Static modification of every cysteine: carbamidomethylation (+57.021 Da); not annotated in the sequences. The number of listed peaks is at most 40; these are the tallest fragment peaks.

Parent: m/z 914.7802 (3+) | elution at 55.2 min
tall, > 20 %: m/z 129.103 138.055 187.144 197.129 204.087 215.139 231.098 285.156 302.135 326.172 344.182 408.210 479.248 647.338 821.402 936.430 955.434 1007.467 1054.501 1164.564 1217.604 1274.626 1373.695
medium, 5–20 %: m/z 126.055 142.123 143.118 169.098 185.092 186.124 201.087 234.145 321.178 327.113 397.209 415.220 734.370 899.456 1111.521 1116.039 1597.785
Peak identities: 234.145 is y2+ +SK, 321.178 is y3+ +S, 408.210 is y4+ +S, 479.248 is y5+ +A, 647.338 is y7+ +PA, 734.370 is y8+ +S, 821.402 is y9+ +S, 936.430 is y10+ +D, 1007.467 is y11+ +A, 1217.604 is y13+ +PI, 1274.626 is y14+ +G, 1373.695 is y15+ +V, 1597.785 is y17+ +SH, 899.456 is y19++ +SI, 1116.039 is y23++, 1164.564 is y24++ +P, 215.139 is b2+ +LT, 344.182 is b3+ +E, 415.220 is b4+ +A, 129.103 is y1-H2O+, 197.129 is b2-H2O+, 326.172 is b3-H2O+, 397.209 is b4-H2O+, 187.144 is a2+, 169.098 is int(AP), 185.092 is int(PS), 201.087 is int(EA), 231.098 is int(TE), 302.135 is int(TEA)
Peptide candidates:
1. LTEAPSCSVSISHVGPIADSSPAASSSK: 99%
Molecular formula: C114H188N32O44S
Share of listed intensity explained: 81%
Bonds covered: 18 of 27
From protein: PHD finger protein 24 (Phf24, Q80TL4)
Position in protein: 328-355
Organism: Mus musculus
Measured neutral mass: 2741.319 Da

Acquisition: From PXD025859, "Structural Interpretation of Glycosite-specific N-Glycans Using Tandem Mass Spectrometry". Sample details: organism: Mus musculus; material: brain; treatment: untreated; extract: MAX glycopeptide enrichment. Proteolysis was carried out with trypsin. Data were collected with HCD fragmentation on Orbitrap Fusion Lumos.